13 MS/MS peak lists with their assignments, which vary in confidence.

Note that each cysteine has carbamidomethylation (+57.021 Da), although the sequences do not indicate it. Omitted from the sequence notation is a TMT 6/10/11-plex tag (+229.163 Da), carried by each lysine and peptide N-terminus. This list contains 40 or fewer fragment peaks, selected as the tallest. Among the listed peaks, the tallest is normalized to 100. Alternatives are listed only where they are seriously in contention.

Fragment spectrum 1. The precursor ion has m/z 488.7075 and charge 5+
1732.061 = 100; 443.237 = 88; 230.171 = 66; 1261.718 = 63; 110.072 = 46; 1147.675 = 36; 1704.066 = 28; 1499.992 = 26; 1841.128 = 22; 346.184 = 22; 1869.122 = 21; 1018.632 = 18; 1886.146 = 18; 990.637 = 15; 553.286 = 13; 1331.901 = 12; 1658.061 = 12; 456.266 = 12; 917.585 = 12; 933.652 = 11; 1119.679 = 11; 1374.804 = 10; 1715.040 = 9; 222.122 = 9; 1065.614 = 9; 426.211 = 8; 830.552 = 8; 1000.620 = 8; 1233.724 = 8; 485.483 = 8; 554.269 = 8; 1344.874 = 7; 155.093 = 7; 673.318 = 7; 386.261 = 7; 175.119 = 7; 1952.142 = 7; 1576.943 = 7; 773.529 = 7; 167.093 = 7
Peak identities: nothing assigned
Potential peptides: unidentified

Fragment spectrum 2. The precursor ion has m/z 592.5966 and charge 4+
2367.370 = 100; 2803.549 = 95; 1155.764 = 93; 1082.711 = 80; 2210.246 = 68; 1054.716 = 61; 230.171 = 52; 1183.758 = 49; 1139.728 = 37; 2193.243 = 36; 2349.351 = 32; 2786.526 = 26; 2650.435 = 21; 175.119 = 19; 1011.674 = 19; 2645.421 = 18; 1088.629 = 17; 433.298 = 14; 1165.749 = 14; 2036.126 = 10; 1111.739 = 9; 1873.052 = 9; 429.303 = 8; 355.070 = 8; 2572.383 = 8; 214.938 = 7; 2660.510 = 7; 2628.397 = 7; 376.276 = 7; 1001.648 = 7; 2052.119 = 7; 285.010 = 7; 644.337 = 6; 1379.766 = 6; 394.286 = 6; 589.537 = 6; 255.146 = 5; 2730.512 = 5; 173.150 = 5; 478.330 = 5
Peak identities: nothing assigned
Potential peptides: unidentified

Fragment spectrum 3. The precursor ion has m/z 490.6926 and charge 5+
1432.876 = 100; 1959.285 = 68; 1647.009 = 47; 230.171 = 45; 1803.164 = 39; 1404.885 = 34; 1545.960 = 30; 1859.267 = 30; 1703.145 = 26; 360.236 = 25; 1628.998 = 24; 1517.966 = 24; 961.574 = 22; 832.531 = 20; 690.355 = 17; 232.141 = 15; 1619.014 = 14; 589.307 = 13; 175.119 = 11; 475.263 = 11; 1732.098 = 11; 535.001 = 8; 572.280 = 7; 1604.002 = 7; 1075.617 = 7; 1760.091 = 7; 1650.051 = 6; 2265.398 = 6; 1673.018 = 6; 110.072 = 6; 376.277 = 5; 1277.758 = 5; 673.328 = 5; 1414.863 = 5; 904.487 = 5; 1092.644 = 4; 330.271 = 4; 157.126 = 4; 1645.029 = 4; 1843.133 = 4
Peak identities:
175.119 y1
232.141 y2
1075.617 b6
1404.885 a7
1414.863 b7-H2O
1432.876 b7
1517.966 a8
1545.960 b8
1843.133 b11-NH3
Potential peptides: {"KCSAGLKLSNLMNLGR": "long shot"}

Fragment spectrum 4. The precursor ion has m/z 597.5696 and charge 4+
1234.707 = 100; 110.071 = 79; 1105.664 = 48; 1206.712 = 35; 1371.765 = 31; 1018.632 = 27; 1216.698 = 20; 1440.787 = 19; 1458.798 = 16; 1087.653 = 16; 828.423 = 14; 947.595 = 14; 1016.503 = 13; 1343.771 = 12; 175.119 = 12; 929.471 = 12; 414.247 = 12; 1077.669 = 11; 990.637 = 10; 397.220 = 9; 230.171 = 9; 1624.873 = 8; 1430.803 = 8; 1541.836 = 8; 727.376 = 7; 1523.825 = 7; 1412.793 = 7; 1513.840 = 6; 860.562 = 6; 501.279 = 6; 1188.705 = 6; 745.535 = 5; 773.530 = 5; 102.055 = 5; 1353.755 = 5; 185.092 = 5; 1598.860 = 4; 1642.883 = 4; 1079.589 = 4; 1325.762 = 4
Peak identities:
102.055 E immonium
110.071 H immonium
175.119 y1
185.092 int(PS)
230.171 cleaved tag
397.220 y4-NH3
414.247 y4
501.279 y5
727.376 y7
745.535 a3
773.530 b3
828.423 y8
860.562 b4
929.471 y9
947.595 b5
990.637 a6
1016.503 y10
1018.632 b6
1077.669 a7
1087.653 b7-H2O
1105.664 b7
1206.712 a8
1216.698 b8-H2O
1234.707 b8
1343.771 a9
1353.755 b9-H2O
1371.765 b9
1430.803 a10
1440.787 b10-H2O
1458.798 b10
1541.836 b11-H2O
1642.883 b12-H2O
Potential peptides: {"KSVSSASEHSTTEPSPAAR": "near certain"}
Monoisotopic mass: 2386.2494 Da
Bond coverage: 13 of 18
Source protein: Proline-rich protein 36 (PRR36, Q9H6K5)

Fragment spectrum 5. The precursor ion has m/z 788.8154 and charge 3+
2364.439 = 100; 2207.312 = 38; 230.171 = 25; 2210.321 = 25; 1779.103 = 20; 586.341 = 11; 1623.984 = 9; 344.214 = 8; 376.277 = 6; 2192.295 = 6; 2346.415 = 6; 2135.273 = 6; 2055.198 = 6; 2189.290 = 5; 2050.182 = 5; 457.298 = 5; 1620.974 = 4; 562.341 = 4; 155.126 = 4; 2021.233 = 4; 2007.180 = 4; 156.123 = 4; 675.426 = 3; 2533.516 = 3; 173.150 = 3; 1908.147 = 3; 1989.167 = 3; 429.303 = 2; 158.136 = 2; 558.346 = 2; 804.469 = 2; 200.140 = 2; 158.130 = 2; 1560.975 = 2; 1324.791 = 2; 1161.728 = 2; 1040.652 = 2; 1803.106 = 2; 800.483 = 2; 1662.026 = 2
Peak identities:
230.171 cleaved tag
344.214 b1
376.277 y1
429.303 a2
457.298 b2
558.346 a3
562.341 y3
586.341 b3
675.426 y4
804.469 y5
1040.652 b5
1161.728 y6
1324.791 y7
1560.975 b7
1779.103 y9
1803.106 b9
1908.147 y10
1989.167 b11
2021.233 y11
2364.439 precursor
Potential peptides: {"NLEPKYKELGEK": "near certain"}
Monoisotopic mass: 2363.4236 Da
Bond coverage: 9 of 11
Source protein: Protein disulfide-isomerase A3 (PDIA3, P30101)

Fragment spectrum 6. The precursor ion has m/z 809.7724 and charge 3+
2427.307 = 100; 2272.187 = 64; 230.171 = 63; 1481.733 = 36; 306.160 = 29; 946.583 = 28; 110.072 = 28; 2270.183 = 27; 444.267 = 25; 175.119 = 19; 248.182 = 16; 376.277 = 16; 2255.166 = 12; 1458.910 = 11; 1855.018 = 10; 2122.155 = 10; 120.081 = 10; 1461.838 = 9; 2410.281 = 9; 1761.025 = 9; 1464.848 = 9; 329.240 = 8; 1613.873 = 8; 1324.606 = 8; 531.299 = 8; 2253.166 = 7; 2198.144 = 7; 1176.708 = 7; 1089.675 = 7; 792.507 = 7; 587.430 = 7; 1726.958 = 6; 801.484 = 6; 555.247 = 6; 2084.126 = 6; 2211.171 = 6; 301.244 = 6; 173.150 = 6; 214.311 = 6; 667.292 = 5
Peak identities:
175.119 y1
230.171 cleaved tag
306.160 y2
587.430 b1
667.292 y5
946.583 b4
1481.733 y10
1761.025 b9
2122.155 b12
2427.307 precursor
Potential peptides: {"KMLDAKEQEMTEMR": "very likely"}
Monoisotopic mass: 2426.2940 Da
Bond coverage: 5 of 13
Source protein: Lamin-B2 (LMNB2, Q03252)

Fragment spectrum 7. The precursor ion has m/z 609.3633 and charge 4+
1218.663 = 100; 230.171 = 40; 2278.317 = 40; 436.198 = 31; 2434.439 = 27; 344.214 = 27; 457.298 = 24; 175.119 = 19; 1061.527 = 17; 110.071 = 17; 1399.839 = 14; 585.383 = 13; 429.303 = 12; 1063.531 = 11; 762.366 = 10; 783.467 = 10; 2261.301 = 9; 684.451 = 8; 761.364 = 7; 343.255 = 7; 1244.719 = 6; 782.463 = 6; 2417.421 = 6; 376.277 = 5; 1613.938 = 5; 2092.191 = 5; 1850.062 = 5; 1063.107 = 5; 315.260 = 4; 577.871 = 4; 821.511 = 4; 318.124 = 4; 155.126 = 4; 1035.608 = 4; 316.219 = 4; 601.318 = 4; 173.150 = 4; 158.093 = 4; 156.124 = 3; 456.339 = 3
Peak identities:
110.071 H immonium
158.093 y1-NH3
175.119 y1
230.171 cleaved tag
315.260 a1
343.255 b1
456.339 b2
585.383 b3
684.451 b4
821.511 b5
1035.608 b7
1399.839 y8
1613.938 y10
1850.062 y12
2092.191 y14
2434.439 precursor
Potential peptides: {"ILEVHVDKGMKHGQR": "near certain"}
Monoisotopic mass: 2433.4247 Da
Bond coverage: 7 of 14
Source protein: DnaJ homolog subfamily A member 2 (DNAJA2, O60884)

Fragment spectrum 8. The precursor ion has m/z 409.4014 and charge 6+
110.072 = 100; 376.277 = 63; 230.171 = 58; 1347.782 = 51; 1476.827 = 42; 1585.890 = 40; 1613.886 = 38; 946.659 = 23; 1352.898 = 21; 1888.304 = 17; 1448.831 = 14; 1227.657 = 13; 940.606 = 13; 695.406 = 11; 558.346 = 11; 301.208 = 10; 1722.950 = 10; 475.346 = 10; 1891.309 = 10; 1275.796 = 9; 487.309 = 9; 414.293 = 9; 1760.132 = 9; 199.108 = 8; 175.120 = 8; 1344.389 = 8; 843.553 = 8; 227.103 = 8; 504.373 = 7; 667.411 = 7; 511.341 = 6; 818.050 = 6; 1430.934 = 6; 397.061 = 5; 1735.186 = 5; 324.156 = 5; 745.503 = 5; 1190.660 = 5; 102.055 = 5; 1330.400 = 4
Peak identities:
102.055 E immonium
110.072 H immonium
199.108 int(PE-CO)
227.103 int(PE)
230.171 cleaved tag
376.277 y1
475.346 y2
745.503 b3
1347.782 b8
1448.831 a9
1476.827 b9
1585.890 a10
1613.886 b10
Potential peptides: {"TGKFRPSDEHHPEVK": "very likely"}
Monoisotopic mass: 2450.3639 Da
Bond coverage: 6 of 14
Source protein: Phospholysine phosphohistidine inorganic pyrophosphate phosphatase (LHPP, Q9H008)

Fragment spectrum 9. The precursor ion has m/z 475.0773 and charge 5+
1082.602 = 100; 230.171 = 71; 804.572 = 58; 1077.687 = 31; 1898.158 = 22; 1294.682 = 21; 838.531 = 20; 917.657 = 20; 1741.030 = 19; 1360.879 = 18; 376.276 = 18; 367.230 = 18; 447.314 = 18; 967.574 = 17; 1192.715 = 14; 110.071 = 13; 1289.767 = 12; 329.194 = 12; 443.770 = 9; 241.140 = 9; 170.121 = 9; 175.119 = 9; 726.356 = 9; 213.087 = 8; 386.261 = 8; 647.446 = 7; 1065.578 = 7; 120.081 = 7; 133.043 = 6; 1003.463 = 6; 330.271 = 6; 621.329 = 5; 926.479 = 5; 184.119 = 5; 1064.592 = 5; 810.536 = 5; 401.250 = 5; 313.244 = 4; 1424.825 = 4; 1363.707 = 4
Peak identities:
110.071 H immonium
133.043 C(cam) immonium
184.119 b1++
213.087 int(DP)
230.171 cleaved tag
241.140 b2++
367.230 b1
376.276 y1
447.314 y2
804.572 y3
810.536 a3
838.531 b3
917.657 y4
967.574 b4
1064.592 b5-H2O
1065.578 b5-NH3
1077.687 y5
1082.602 b5
1192.715 y6
1289.767 y7
1294.682 b7
Potential peptides: {"HNKEDPDCIKAK": "near certain"}
Monoisotopic mass: 2370.3501 Da
Bond coverage: 11 of 11
Source protein: Tetratricopeptide repeat protein 17 (TTC17, Q96AE7)

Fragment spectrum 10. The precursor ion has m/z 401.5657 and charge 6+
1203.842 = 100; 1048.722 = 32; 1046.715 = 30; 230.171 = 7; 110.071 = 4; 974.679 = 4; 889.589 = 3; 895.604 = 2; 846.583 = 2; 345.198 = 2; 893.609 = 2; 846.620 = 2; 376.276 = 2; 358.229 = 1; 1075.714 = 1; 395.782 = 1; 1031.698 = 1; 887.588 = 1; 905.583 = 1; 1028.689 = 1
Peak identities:
110.071 H immonium
230.171 cleaved tag
345.198 b1
376.276 y1
395.782 y3++
887.588 y4-H2O
905.583 y4
Potential peptides: {"DMHSAYKHADGKK": "very likely"}
Monoisotopic mass: 2403.3504 Da
Bond coverage: 4 of 12
Source protein: U1 small nuclear ribonucleoprotein 70 kDa (SNRNP70, P08621)

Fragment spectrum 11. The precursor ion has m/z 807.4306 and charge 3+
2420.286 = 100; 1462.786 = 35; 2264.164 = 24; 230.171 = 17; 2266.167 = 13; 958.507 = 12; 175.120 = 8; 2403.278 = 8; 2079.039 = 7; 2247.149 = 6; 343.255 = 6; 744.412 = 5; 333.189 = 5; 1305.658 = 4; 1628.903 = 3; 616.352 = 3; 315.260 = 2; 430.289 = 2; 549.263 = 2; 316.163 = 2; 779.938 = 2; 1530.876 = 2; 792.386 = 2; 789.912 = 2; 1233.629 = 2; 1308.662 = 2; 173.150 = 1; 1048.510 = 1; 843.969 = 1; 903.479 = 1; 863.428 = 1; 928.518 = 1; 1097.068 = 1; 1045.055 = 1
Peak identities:
175.120 y1
230.171 cleaved tag
315.260 a1
316.163 y3-NH3
333.189 y3
343.255 b1
430.289 b2
549.263 y5
616.352 b4
744.412 b5
792.386 y8
863.428 y9
958.507 b7
1048.510 y11
1462.786 y13
1628.903 b12
2420.286 precursor
Potential peptides: {"LSGEQVDGKGQAGSVSESAR": "near certain"}
Monoisotopic mass: 2419.2709 Da
Bond coverage: 11 of 19
Source protein: Frizzled-6 (FZD6, O60353)

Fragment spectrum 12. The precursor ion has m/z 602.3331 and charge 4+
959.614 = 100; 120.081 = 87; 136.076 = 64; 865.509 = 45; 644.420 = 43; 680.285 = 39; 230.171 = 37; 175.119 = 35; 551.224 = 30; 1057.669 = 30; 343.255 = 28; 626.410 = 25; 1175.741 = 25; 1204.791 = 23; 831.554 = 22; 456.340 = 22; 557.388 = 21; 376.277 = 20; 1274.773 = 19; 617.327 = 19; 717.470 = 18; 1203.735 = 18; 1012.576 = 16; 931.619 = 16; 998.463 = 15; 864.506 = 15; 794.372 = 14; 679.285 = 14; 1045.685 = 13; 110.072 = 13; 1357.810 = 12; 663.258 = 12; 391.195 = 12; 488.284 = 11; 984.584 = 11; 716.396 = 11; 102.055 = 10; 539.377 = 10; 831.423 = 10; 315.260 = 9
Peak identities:
102.055 E immonium
120.081 F immonium
175.119 y1
230.171 cleaved tag
488.284 y4
617.327 y5
716.396 y6
831.423 y7
831.554 b3
931.619 a4
959.614 b4
1175.741 a6
1203.735 b6
1274.773 b7
1357.810 b8-H2O
Potential peptides: {"MKLQPFATEADVEEALR": "near certain"}
Monoisotopic mass: 2405.3030 Da
Bond coverage: 9 of 16
Source protein: DNA replication licensing factor MCM5 (MCM5, P33992)

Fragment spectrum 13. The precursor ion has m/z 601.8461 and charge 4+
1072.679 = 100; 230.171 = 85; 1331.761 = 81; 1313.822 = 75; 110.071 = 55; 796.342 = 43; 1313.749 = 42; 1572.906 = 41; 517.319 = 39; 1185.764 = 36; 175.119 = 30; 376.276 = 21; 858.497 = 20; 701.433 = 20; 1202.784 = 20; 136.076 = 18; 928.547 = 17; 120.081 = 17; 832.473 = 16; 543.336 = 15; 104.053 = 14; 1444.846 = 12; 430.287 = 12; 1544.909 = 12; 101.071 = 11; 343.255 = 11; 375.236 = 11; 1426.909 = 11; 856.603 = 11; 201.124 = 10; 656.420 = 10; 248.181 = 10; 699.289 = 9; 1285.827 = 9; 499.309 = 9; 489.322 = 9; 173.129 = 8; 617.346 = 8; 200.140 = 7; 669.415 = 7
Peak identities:
101.071 Q immonium
104.053 M immonium
175.119 y1
230.171 cleaved tag
343.255 b1
375.236 y3
430.287 b2
489.322 a3
499.309 b3-H2O
517.319 b3
617.346 int(GSKD)
701.433 y6
832.473 y7
1313.749 b9-H2O
1331.761 b9
1444.846 b10
1544.909 a11
1572.906 b11
Potential peptides: {"ISSPTGSKDLQMVNISLR": "near certain"}
Monoisotopic mass: 2403.3561 Da
Bond coverage: 9 of 17
Source protein: Prohibitin-2 (PHB2, Q99623)

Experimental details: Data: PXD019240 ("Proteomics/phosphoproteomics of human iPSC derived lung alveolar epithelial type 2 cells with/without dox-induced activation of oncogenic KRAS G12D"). Sampled organism(s): Homo sapiens. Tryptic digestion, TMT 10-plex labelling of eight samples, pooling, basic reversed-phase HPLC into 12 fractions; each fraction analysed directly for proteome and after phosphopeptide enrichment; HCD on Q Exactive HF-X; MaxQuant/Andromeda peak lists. Digestion of the proteins employed trypsin. Data acquired on Q Exactive HF-X. Note that fragments of known charge are reported as if singly charged.